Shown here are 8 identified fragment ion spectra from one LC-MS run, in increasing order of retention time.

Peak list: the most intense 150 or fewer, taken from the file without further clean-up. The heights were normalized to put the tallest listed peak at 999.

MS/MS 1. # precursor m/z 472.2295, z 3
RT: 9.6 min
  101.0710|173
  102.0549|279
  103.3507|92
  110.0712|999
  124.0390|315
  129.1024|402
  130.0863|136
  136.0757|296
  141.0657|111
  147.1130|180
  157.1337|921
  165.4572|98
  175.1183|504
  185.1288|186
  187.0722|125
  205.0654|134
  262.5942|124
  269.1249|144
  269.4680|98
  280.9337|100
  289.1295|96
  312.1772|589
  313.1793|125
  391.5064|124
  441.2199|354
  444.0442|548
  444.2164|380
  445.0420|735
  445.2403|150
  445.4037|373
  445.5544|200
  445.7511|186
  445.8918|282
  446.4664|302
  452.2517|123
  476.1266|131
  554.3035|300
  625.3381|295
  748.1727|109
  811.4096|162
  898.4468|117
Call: ALGM[Oxidation]QSGEAIEHR (0.99)
Assigned peaks: H immonium at 110.07, a2 at 157.13, y2 at 312.18, y1 at 175.12, y3 at 441.22, y4 at 554.30, y5 at 625.34, E immonium at 102.05, b2 at 185.13, Q immonium at 101.07, y7 at 811.41, internal GM[Oxidation] at 205.07, internal GE at 187.07, y2 isotope at 313.18, y8 at 898.45

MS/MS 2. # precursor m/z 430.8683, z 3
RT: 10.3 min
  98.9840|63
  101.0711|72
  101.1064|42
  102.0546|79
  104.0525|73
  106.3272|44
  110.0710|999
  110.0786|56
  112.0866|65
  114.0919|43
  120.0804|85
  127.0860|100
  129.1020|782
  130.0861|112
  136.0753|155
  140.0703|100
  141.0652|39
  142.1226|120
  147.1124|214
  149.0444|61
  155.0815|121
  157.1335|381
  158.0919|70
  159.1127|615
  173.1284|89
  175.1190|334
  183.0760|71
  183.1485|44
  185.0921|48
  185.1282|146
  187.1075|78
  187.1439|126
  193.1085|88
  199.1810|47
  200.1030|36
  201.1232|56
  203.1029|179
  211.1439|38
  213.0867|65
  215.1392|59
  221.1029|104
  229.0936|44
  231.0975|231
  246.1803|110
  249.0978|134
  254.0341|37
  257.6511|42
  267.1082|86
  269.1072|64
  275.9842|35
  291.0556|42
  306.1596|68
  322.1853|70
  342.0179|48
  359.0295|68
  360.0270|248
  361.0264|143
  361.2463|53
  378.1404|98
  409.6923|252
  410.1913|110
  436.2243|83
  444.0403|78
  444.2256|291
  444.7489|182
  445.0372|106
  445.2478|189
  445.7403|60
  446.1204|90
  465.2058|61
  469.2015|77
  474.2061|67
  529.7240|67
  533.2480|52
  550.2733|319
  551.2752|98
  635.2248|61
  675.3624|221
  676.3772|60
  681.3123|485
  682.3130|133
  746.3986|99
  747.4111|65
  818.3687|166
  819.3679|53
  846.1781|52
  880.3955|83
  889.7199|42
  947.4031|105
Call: ITEEHMNNFR (0.99)
Assigned peaks: H immonium at 110.07, y5 at 681.31, y1 at 175.12, y4 at 550.27, y6++ at 409.69, y6 at 818.37, y5 isotope at 682.31, a2 at 187.14, y6++ isotope at 410.19, y7 at 947.40, y4 isotope at 551.28, F immonium at 120.08, y3 at 436.22, E immonium at 102.05, M immonium at 104.05, y2 at 322.19, y1-NH3 at 158.09, y7++ at 474.21, y8-H2O++ at 529.72, R-NH3 immonium at 112.09, y7-H2O++ at 465.21, b2 at 215.14, y6 isotope at 819.37, y4-NH3 at 533.25

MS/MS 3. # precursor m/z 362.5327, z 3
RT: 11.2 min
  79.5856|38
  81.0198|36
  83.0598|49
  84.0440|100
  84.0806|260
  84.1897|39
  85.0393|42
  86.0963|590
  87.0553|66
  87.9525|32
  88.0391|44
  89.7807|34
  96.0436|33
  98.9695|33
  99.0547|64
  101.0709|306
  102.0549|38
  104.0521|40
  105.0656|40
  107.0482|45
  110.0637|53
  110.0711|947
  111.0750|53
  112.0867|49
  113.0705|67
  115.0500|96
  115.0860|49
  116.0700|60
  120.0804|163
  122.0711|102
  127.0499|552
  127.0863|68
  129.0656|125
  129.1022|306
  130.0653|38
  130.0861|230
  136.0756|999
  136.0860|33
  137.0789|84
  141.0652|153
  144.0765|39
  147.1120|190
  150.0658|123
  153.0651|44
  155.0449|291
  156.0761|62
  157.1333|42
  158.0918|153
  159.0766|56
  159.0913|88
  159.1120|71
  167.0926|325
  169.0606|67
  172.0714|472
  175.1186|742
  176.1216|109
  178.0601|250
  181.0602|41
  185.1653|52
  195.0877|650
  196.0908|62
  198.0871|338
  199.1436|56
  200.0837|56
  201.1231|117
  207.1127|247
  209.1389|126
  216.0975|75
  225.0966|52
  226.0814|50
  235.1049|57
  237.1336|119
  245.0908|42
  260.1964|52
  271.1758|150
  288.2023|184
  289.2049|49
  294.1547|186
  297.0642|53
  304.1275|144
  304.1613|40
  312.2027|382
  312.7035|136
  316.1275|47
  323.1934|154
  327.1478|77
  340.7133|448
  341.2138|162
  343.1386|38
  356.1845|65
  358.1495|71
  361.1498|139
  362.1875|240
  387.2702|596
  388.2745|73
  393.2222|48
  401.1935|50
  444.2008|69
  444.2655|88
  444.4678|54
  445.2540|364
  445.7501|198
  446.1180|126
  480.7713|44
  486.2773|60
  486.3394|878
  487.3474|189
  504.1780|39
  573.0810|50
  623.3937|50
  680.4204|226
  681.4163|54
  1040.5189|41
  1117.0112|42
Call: GNAYGHVVLR (0.99)
Assigned peaks: Y immonium at 136.08, H immonium at 110.07, y4 at 486.34, y1 at 175.12, internal GH at 195.09, y3 at 387.27, L/I immonium at 86.10, b2 at 172.07, y6++ at 340.71, y5++ at 312.20, internal GH-CO at 167.09, b2-NH3 at 155.04, y6 at 680.42, y4 isotope at 487.35, internal GHV at 294.15, y2 at 288.20, y6++ isotope at 341.21, y1-NH3 at 158.09, y2-NH3 at 271.18, y5++ isotope at 312.70, internal HV-CO at 209.14, internal HV at 237.13, y1 isotope at 176.12, Y immonium isotope at 137.08, y3 isotope at 388.27, internal YGH at 358.15, N immonium at 87.06, internal GH isotope at 196.09, internal VV at 199.14, H immonium isotope at 111.08, b3-H2O at 225.10, y5 at 623.39, b3-NH3 at 226.08, y2 isotope at 289.20, R-NH3 immonium at 112.09, internal GHVV at 393.22, a2 at 144.08

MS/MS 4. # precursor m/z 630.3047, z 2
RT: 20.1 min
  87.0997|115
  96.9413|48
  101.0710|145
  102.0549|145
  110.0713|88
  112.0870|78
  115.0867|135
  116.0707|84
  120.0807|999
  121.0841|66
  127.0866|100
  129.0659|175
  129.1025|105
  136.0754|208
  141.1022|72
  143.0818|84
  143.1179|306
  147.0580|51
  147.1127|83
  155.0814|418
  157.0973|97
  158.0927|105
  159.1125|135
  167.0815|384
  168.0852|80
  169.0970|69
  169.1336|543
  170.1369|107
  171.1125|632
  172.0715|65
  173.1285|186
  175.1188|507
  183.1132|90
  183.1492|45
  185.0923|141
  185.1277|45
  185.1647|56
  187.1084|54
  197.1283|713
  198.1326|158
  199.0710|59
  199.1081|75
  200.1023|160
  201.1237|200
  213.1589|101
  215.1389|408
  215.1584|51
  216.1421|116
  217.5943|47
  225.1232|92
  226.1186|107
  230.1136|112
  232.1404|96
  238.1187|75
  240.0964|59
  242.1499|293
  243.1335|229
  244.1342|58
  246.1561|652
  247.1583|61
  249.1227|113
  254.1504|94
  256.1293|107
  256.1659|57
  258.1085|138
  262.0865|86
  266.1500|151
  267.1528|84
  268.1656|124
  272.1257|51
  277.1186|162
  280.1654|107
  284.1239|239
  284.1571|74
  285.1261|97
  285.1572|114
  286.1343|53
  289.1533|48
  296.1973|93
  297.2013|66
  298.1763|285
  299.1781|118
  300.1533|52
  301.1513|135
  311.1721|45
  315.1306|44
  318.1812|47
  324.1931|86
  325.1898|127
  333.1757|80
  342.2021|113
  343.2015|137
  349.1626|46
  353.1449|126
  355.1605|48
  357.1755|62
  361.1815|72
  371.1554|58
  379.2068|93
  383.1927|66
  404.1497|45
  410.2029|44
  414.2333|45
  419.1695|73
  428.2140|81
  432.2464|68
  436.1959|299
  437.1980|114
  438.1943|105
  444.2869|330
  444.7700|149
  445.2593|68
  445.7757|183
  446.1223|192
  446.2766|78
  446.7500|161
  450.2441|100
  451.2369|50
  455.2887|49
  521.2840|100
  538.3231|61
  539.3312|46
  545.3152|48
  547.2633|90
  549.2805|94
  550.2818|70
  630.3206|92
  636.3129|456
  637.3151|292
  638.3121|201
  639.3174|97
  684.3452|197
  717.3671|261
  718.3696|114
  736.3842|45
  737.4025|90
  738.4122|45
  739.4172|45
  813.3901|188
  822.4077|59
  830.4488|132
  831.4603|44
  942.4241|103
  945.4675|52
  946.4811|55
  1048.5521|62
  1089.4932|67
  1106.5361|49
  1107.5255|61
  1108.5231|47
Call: GLFEEYAAFGR (0.99)
Assigned peaks: F immonium at 120.08, b2 at 171.11, y1 at 175.12, a2 at 143.12, Y immonium at 136.08, y6 at 684.35, y7 at 813.39, E immonium at 102.05, y1-NH3 at 158.09, y8 at 942.42, y4 at 450.24, y5 at 521.28, y2 at 232.14, y3 at 379.21, R-NH3 immonium at 112.09, y9 at 1089.49, F immonium isotope at 121.08, b3 at 318.18

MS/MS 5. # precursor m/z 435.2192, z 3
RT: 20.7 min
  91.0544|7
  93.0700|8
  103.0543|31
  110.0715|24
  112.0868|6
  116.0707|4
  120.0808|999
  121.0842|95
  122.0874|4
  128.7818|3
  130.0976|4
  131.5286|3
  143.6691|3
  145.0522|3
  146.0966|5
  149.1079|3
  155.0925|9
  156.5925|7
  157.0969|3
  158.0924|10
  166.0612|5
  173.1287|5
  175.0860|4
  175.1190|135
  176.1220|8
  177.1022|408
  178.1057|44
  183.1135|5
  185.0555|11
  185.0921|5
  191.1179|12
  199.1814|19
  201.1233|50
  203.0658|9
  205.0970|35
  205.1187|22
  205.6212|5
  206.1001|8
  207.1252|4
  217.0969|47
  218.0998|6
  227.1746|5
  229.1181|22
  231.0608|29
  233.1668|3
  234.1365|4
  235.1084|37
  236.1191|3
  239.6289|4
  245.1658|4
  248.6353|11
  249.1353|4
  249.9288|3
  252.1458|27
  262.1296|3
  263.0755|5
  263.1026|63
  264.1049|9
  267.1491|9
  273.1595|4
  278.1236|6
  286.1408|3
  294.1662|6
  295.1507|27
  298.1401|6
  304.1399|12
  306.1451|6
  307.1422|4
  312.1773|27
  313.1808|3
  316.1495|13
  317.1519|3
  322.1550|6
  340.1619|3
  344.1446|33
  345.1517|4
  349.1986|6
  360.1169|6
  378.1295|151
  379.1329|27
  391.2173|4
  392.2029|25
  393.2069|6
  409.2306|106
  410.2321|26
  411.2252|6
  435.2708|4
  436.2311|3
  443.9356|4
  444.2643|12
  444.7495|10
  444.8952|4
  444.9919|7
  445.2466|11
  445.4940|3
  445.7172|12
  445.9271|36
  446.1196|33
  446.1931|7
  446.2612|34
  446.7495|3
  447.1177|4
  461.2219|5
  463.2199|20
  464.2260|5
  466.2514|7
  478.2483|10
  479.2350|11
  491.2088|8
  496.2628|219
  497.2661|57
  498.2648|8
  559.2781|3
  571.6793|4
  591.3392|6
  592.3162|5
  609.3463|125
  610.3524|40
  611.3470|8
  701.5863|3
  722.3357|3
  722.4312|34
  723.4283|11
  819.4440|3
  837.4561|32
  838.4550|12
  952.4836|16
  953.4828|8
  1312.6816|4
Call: GFFDDLISPHR (0.99)
Assigned peaks: F immonium at 120.08, a2 at 177.10, y4 at 496.26, internal FDD at 378.13, y1 at 175.12, y5 at 609.35, y3 at 409.23, F immonium isotope at 121.08, internal FD at 263.10, y4 isotope at 497.27, internal IS at 201.12, a2 isotope at 178.11, y5 isotope at 610.35, internal FD-CO at 235.11, b2 at 205.10, y6 at 722.43, internal DDL at 344.14, y7 at 837.46, internal DD at 231.06, y2-NH3 at 295.15, internal FDD isotope at 379.13, y2 at 312.18, y3 isotope at 410.23, y3-NH3 at 392.20, H immonium at 110.07, internal DL at 229.12, y3++ at 205.12, internal LI-CO at 199.18, y8 at 952.48, y7 isotope at 838.46, y4++ at 248.64, y6 isotope at 723.43, y4-NH3 at 479.24, y1-NH3 at 158.09, y4-H2O at 478.25, internal FD isotope at 264.10, internal DD-CO at 203.07, y8 isotope at 953.48, y4 2nd isotope at 498.26, b2 isotope at 206.10, y1 isotope at 176.12, y2++ at 156.59, R-NH3 immonium at 112.09, y3-NH3 isotope at 393.21, y5-H2O at 591.34, y2-H2O at 294.17, internal IS-CO at 173.13, y3++ isotope at 205.62, internal SP at 185.09, internal IS-H2O at 183.11, internal LI at 227.17, y5-NH3 at 592.32, y3-H2O at 391.22, y4-H2O++ at 239.63, y4++ isotope at 249.14, F immonium 2nd isotope at 122.09, y2 isotope at 313.18, y7-H2O at 819.44, internal SP-CO at 157.10

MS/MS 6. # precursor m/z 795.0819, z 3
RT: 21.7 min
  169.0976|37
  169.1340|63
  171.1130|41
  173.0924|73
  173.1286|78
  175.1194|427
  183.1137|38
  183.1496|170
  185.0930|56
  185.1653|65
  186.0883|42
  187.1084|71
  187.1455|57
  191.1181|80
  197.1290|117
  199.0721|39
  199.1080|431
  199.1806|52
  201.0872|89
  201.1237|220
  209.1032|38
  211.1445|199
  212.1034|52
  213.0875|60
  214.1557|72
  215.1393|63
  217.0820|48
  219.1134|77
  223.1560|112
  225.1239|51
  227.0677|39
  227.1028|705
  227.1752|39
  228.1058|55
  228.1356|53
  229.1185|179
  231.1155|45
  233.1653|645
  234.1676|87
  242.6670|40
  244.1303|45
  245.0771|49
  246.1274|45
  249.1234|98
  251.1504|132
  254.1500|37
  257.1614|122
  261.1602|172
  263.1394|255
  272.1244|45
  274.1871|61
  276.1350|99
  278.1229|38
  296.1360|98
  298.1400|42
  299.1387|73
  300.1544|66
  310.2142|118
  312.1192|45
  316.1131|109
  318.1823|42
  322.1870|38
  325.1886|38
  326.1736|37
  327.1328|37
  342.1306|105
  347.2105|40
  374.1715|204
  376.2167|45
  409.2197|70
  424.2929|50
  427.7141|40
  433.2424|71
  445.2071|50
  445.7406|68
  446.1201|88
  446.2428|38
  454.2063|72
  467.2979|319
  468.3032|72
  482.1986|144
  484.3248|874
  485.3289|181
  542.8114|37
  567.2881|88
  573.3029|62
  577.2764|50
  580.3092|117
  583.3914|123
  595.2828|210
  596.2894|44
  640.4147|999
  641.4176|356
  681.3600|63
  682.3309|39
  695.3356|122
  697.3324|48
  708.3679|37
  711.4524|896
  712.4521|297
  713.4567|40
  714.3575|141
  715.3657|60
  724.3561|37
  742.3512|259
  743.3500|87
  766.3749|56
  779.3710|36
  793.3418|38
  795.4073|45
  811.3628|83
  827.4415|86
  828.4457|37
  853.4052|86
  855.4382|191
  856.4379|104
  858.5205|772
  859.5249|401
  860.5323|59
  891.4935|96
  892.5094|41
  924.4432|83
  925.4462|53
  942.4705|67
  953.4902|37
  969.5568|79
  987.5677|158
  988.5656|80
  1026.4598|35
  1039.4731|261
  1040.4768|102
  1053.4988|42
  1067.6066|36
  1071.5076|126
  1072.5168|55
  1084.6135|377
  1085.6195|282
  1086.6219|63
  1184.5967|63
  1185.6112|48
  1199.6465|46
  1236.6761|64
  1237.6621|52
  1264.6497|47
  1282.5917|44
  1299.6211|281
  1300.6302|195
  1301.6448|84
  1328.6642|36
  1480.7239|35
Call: FIGESAHISELDPEFAGVPIVR (0.99)
Assigned peaks: y6 at 640.41, y7 at 711.45, y4 at 484.32, y8 at 858.52, internal PE at 227.10, a2 at 233.17, internal PE-CO at 199.11, y1 at 175.12, y8 isotope at 859.52, y10 at 1084.61, y6 isotope at 641.42, y4-NH3 at 467.30, y7 isotope at 712.45, y10 isotope at 1085.62, b12 at 1299.62, b7 at 742.35, internal IS at 201.12, internal PEF at 374.17, internal PI at 211.14, b12 isotope at 1300.63, b8 at 855.44, y4 isotope at 485.33, internal LD at 229.12, b2 at 261.16, internal PI-CO at 183.15, y9 at 987.57, a7 at 714.36, internal HI at 251.15, b10 at 1071.51, y5 at 583.39, y2-NH3 at 257.16, internal VPI at 310.21, internal VP at 197.13, internal HI-CO at 223.16, internal DPE at 342.13, b8 isotope at 856.44, internal FAG at 276.14, internal SAH at 296.14, b7 isotope at 743.35, a2 isotope at 234.17, a8 at 827.44, b12 2nd isotope at 1301.64, internal FA-CO at 191.12, y9 isotope at 988.57, y9-H2O at 969.56, internal IS-CO at 173.13, internal FA at 219.11, y4-NH3 isotope at 468.30, internal SAHI at 409.22, b9 at 942.47, internal IGE at 300.15, y10 2nd isotope at 1086.62, b11 at 1184.60, internal VP-CO at 169.13, y2 at 274.19, internal DP at 213.09, a7 isotope at 715.37, y8 2nd isotope at 860.53, internal DP-CO at 185.09, internal PE isotope at 228.11, b10 isotope at 1072.52, internal AGV at 228.14, internal PEFA at 445.21, internal ES at 217.08, y11 at 1199.65, b10-H2O at 1053.50, b3 at 318.18, internal IG at 171.11, y4++ at 242.67, y7 2nd isotope at 713.46, internal ES-H2O at 199.07, internal AH at 209.10, internal AGVP at 325.19, internal IS-H2O at 183.11, internal AHI at 322.19, internal SAH-H2O at 278.12, y10++ at 542.81, a8 isotope at 828.45, internal LDP at 326.17, y20+++ at 708.37, internal GVP at 254.15

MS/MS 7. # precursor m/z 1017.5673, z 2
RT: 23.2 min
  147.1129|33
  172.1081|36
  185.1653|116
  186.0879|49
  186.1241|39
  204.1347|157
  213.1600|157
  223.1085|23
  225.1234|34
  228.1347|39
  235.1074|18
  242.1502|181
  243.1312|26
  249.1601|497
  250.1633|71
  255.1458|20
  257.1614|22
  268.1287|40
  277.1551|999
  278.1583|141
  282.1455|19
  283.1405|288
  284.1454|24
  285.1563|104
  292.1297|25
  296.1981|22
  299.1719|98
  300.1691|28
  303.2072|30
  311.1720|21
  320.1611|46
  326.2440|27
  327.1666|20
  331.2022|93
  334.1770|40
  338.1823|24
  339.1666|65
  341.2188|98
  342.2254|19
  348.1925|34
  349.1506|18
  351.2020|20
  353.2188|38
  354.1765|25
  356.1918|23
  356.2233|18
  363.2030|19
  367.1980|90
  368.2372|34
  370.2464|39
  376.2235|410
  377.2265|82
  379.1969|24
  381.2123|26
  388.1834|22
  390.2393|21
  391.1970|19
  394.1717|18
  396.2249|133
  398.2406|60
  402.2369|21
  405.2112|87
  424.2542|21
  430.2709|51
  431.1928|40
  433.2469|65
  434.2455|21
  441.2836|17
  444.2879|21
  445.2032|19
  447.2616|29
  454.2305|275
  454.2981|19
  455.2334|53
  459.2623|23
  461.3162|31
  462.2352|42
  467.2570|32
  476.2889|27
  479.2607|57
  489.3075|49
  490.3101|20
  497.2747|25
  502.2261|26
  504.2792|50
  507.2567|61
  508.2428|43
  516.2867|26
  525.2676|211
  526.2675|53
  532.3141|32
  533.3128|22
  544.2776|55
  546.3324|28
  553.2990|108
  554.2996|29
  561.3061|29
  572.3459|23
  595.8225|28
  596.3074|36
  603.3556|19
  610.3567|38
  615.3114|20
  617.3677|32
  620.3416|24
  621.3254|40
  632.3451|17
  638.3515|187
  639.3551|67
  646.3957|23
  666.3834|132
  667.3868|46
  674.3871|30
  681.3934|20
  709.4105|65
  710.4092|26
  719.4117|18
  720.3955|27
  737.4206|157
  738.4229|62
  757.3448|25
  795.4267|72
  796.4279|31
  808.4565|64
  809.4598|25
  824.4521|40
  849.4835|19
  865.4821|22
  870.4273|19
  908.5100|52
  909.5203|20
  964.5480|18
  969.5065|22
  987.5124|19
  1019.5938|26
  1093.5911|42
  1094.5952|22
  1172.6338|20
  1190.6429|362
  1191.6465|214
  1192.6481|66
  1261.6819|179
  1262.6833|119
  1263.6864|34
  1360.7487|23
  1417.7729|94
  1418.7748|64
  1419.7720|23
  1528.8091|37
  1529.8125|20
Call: YLVLQGVAPGQLELVSYGK (0.99)
Assigned peaks: b2 at 277.16, a2 at 249.16, b3 at 376.22, y11 at 1190.64, internal PGQ at 283.14, y4 at 454.23, y11 isotope at 1191.65, internal PGQLE at 525.27, internal PGQLEL at 638.35, internal LQ at 242.15, y12 at 1261.68, y2 at 204.13, internal LV at 213.16, b2 isotope at 278.16, internal PGQL at 396.22, y6 at 666.38, y12 isotope at 1262.68, internal LV-CO at 185.17, y5 at 553.30, internal QGV at 285.16, internal LQG at 299.17, internal VLQ at 341.22, y14 at 1417.77, y3 at 367.20, b3 isotope at 377.23, y7 at 795.43, a2 isotope at 250.16, internal PGQLEL isotope at 639.36, y11 2nd isotope at 1192.65, y14 isotope at 1418.77, internal VLQG at 398.24, internal PGQLE isotope at 526.27, y4 isotope at 455.23, y8 at 908.51, internal QG at 186.09, b4 at 489.31, y6 isotope at 667.39, y10 at 1093.59, internal GVA at 228.13, y2-H2O at 186.12, y15-NH3 at 1528.81, y12 2nd isotope at 1263.69, y1 at 147.11, b5 at 617.37, a4 at 461.32, y7 isotope at 796.43, b6 at 674.39, y5 isotope at 554.30, y11++ at 595.82, internal LVL at 326.24, internal APGQ at 354.18, internal PGQ isotope at 284.15, y14 2nd isotope at 1419.77, internal QGVA at 356.19, y13 at 1360.75, a6 at 646.40, y10 isotope at 1094.60, b4 isotope at 490.31, y8 isotope at 909.52, y11-H2O at 1172.63, y15-NH3 isotope at 1529.81, internal VLQ isotope at 342.23

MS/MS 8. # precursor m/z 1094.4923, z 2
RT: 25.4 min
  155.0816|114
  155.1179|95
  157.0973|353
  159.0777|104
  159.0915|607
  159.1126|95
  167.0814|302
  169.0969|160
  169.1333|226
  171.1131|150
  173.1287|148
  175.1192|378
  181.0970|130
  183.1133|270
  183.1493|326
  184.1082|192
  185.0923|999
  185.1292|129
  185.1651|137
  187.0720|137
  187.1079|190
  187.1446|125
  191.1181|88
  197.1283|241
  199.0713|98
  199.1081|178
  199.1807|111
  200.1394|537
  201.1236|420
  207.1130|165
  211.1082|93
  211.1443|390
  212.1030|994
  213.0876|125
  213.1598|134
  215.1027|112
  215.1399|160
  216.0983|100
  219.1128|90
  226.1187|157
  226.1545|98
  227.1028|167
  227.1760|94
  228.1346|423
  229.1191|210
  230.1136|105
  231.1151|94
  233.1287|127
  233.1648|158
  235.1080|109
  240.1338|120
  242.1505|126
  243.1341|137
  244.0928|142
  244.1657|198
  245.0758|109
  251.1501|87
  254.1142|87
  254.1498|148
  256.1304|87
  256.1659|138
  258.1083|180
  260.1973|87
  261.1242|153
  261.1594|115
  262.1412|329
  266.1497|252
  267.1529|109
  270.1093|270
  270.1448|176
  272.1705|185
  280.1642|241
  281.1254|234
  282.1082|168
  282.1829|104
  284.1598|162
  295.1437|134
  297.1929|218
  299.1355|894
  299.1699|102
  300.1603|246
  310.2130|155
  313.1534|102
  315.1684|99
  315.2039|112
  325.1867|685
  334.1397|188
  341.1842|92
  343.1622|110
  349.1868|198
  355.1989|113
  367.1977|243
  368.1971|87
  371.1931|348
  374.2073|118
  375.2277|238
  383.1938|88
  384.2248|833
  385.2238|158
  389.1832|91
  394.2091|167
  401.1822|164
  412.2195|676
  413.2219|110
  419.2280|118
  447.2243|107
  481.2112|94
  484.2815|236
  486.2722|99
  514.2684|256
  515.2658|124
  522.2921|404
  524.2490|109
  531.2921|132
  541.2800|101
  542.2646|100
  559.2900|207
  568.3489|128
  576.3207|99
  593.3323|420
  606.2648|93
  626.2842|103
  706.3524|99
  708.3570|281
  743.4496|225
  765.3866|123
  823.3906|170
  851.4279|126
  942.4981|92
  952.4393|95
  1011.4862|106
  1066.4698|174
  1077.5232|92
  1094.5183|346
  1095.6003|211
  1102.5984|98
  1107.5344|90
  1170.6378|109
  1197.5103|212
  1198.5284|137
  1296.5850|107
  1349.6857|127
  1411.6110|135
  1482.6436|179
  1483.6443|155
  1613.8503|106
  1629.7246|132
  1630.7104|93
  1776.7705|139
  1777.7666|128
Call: SPNIFFADVMNEDDAFLDK (0.90)
Assigned peaks: b2 at 185.09, b3 at 299.14, a4 at 384.22, internal PNI at 325.19, b4 at 412.22, y5 at 593.33, y4 at 522.29, a2 at 157.10, y2 at 262.14, b2-H2O at 167.08, y6 at 708.36, y3 at 375.23, b3-H2O at 281.13, y10 at 1197.51, b5 at 559.29, internal FAD at 334.14, y13 at 1482.64, y9 at 1066.47, y7 at 823.39, b3-NH3 at 282.11, b4-H2O at 394.21, y13 isotope at 1483.64, y15 at 1776.77, y12 at 1411.61, y14 at 1629.72, a5 at 531.29, y15 isotope at 1777.77, b4 isotope at 413.22, y11 at 1296.59, internal DAFL at 447.22, b5-H2O at 541.28, b5-NH3 at 542.26, b6 at 706.35, y8 at 952.44, internal FFAD at 481.21

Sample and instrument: The proteins were cleaved with trypsin. Fragmentation was carried out by HCD, with Q Exactive as the instrument.